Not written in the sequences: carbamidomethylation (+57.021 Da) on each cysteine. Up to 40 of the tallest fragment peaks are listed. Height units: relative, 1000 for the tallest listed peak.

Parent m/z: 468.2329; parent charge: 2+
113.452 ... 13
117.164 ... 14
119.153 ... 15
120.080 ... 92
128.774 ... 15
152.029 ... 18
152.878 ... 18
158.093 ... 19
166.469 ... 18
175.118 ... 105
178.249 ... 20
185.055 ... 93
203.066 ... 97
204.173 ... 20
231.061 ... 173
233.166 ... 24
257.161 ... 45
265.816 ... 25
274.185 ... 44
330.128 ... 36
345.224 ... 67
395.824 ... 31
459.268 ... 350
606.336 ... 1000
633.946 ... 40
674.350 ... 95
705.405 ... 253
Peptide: DDVFNAVR
How sure: 0.99
Modified residues: none
Intensity explained: 83%
Bond coverage: 6 of 7
Fragment matches: 175.118 is y1, 274.185 is y2, 345.224 is y3, 459.268 is y4, 606.336 is y5, 705.405 is y6, 231.061 is b2, 330.128 is b3, 158.093 is y1-NH3, 257.161 is y2-NH3, 203.066 is a2, 120.080 is imm(F)

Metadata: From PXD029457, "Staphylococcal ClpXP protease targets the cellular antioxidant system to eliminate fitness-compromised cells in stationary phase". Species: Staphylococcus aureus. Proteins were cut into peptides with trypsin. These spectra were measured on Orbitrap Fusion Lumos.